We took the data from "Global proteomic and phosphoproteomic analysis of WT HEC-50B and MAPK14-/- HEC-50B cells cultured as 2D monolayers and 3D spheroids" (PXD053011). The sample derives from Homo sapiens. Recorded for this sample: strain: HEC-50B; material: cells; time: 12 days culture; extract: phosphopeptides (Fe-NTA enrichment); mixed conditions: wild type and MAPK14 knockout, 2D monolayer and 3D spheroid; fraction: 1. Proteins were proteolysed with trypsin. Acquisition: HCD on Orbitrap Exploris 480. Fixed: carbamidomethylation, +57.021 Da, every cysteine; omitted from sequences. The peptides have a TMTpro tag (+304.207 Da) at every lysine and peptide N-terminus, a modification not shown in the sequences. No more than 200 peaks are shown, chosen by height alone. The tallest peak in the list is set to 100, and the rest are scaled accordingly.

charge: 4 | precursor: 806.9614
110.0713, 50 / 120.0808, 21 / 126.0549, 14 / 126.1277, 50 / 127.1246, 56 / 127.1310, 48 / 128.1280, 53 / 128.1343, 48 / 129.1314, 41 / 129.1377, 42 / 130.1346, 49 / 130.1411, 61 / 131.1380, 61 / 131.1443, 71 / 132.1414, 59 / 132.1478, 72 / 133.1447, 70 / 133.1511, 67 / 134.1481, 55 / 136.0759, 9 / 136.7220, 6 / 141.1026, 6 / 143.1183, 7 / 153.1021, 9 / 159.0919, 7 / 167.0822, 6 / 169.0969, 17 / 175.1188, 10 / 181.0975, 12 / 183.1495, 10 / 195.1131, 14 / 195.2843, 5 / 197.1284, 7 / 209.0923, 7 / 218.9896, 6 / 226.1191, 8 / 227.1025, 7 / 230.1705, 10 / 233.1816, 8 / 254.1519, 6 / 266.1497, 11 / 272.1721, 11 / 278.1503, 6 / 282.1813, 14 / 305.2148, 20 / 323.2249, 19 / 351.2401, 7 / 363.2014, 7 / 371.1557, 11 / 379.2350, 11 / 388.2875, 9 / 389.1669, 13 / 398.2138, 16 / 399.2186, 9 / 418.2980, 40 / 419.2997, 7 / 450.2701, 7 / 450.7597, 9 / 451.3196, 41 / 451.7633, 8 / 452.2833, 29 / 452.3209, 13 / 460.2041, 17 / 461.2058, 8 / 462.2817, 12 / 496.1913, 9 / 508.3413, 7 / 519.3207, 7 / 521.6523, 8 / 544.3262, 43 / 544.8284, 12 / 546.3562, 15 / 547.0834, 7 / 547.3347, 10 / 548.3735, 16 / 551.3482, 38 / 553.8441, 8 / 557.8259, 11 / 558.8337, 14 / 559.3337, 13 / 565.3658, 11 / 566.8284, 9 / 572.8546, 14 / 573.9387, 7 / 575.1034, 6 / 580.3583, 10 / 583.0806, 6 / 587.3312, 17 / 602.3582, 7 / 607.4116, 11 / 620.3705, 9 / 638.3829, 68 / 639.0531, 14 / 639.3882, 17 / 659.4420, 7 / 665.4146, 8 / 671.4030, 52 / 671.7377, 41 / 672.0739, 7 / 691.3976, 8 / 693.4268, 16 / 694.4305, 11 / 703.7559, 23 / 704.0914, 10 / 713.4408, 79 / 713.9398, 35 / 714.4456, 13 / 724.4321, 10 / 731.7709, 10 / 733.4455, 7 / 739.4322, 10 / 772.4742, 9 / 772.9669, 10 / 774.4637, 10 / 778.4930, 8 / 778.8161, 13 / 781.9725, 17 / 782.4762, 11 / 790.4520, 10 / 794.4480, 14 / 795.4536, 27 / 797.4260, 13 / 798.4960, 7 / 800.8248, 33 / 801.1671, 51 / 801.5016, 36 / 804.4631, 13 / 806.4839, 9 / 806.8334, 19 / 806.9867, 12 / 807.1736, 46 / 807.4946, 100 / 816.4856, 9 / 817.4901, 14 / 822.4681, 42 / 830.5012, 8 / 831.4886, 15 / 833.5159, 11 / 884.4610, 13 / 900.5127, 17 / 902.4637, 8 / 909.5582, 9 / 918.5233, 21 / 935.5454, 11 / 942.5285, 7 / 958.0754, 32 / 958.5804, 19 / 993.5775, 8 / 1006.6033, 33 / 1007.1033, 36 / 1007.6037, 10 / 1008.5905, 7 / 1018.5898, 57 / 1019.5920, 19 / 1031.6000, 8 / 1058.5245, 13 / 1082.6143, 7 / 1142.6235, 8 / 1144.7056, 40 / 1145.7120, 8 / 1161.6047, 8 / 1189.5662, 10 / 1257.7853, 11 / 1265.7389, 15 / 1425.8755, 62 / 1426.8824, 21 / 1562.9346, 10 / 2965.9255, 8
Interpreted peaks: y1 (451.3196) | y4 (833.5159) | y7 (1144.7056) | y7++ (572.8546) | y8 (1257.7853) | y10 (1425.8755) | y10++ (713.4408) | y11 (1562.9346) | y11++ (781.9725) | y11+++ (521.6523) | y12++ (817.4901) | y14++ (909.5582) | y15++ (958.0754) | y15+++ (639.0531) | y16++ (1006.6033) | y16+++ (671.4030) | y17+++ (703.7559) | b1 (452.2833) | b2 (551.3482) | b3 (638.3829) | b5 (822.4681) | b6 (935.5454) | y4-NH3 (816.4856) | y11-H2O++ (772.9669) | b3-H2O (620.3705) | b5-H2O (804.4631) | b7-H3PO4 (1018.5898) | internal-PA-CO (141.1026) | internal-PA (169.0969) | internal-PP (195.1131) | internal-PE-H2O (209.0923) | internal-PE (227.1025) | internal-PPA (266.1497) | internal-PAI (282.1813) | internal-PPPA (363.2014) | internal-PPAI (379.2350) | internal-PPAIA (450.2701) | internal-PPAIAH (587.3312) | immonium H (110.0713) | immonium F (120.0808) | intact tag (305.2148) | tag reporter (126.1277) | tag reporter (127.1246) | tag reporter (127.1310) | tag reporter (128.1280) | tag reporter (128.1343) | tag reporter (129.1314) | tag reporter (129.1377) | tag reporter (130.1346) | tag reporter (130.1411) | tag reporter (131.1380) | tag reporter (131.1443) | tag reporter (132.1414) | tag reporter (132.1478) | tag reporter (133.1447) | tag reporter (133.1511) | tag reporter (134.1481) | y1 iso1 (452.3209) | y15+++ iso1 (639.3882) | y16+++ iso1 (671.7377) | y16+++ iso2 (672.0739) | y17+++ iso1 (704.0914) | y10++ iso1 (713.9398) | y10++ iso2 (714.4456) | y11++ iso1 (782.4762) | y15++ iso1 (958.5804) | y16++ iso1 (1007.1033) | y16++ iso2 (1007.6037) | b7-H3PO4 iso1 (1019.5920) | y7 iso1 (1145.7120) | y10 iso1 (1426.8824)
Proposed peptide: FVSPSLT(+79.97)PPPAIAHPALPTIPERK [99%]
Formula: C135[13C]14H241N32[15N]4O40P
Monoisotopic mass: 3223.8020 Da
Mass error: +4.5 ppm
Intensity explained: 63%
Protein: Unconventional prefoldin RPB5 interactor 1 (URI1, O94763)
Position in protein: 486-509
Protein's organism: Homo sapiens
Termini: one end was not made by the enzyme
Order not shown by the fragments: P4-S5, A11-I12, P15-A16, P18-I20, P21-R23